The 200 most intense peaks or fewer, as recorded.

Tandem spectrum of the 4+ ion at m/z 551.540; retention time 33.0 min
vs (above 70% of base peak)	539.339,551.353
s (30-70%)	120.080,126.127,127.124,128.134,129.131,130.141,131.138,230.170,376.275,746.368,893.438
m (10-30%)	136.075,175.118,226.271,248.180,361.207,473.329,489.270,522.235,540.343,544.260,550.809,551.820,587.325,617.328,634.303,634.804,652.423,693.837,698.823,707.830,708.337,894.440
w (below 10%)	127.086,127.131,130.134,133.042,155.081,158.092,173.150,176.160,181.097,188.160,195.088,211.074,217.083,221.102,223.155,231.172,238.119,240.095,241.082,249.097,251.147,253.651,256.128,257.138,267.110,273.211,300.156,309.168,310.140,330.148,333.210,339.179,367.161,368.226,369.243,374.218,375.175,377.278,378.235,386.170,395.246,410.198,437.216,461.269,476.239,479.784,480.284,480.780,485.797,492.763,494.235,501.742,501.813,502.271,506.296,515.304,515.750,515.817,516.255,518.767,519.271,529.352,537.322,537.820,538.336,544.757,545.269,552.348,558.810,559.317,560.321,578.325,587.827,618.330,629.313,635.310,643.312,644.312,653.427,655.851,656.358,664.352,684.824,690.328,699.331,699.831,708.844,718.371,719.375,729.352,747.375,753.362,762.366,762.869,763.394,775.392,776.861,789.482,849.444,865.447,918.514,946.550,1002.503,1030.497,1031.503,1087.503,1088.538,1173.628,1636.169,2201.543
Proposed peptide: (+229.16)-MQQEFHGPTEHIYK(+229.16)
Confidence: confident
Elemental formula: C94[13C]8H153N23[15N]2O27S; Bond coverage: 12 of 13; Source protein: CDK5 regulatory subunit-associated protein 2 (CDK5RAP2, Q96SN8); Observed mass: 2202.131 Da
Ions assigned: 539.339 -> y2; 130.141 -> tag reporter; 126.127 -> tag reporter; 127.124 -> tag reporter; 129.131 -> tag reporter; 230.170 -> whole tag; 128.134 -> tag reporter; 131.138 -> tag reporter; 746.368 -> b4; 376.275 -> y1; 893.438 -> b5; 120.080 -> imm F; 652.423 -> y3; 540.343 -> y2 13C; 544.260 -> b7++; 489.270 -> b2; 707.830 -> b10++; 634.303 -> b9-H2O++; 617.328 -> b3; 698.823 -> b10-H2O++; 136.075 -> imm Y; 708.337 -> b10++ 13C; 634.804 -> b9-H2O++ 13C; 361.207 -> b1; 894.440 -> b5 13C; 587.325 -> y8++; 747.375 -> b4 13C; 1030.497 -> b6; 515.750 -> b6++; 655.851 -> y9++; 377.278 -> y1 13C; 865.447 -> a5; 718.371 -> a4; 699.331 -> b10-H2O++ 13C; 789.482 -> y4; 708.844 -> b10++ 13C2; 587.827 -> y8++ 13C; 1087.503 -> b7; 656.358 -> y9++ 13C; 653.427 -> y3 13C; 395.246 -> y4++; 516.255 -> b6++ 13C; 267.110 -> internal-EH; 635.310 -> b9-H2O++ 13C2; 544.757 -> b7++ 13C; 1031.503 -> b6 13C; 155.081 -> internal-GP; 558.810 -> y7++; 238.119 -> internal-GPT-H2O; 1002.503 -> a6; 918.514 -> y5; 618.330 -> b3 13C; 643.312 -> b9++; 461.269 -> a2; 195.088 -> internal-HG; 699.831 -> b10-H2O++ 13C2; 729.352 -> b4-NH3; 231.172 -> whole tag 13C; 249.097 -> internal-EH-H2O; 130.134 -> tag reporter; 719.375 -> a4 13C; 559.317 -> y7++ 13C; 333.210 -> a1; 578.325 -> y8-H2O++; 256.128 -> internal-GPT; 1173.628 -> y8; 127.131 -> tag reporter; 127.086 -> internal-GP-CO

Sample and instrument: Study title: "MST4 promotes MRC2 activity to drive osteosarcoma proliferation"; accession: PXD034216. In terms of species, the sample is from Homo sapiens. Recorded for this sample: strain: SaOS-2; material: osteosarcoma cells; tmt mix: MST4 overexpression and empty vector control, three replicates each. The protease used was trypsin. Setup: Orbitrap Fusion, HCD.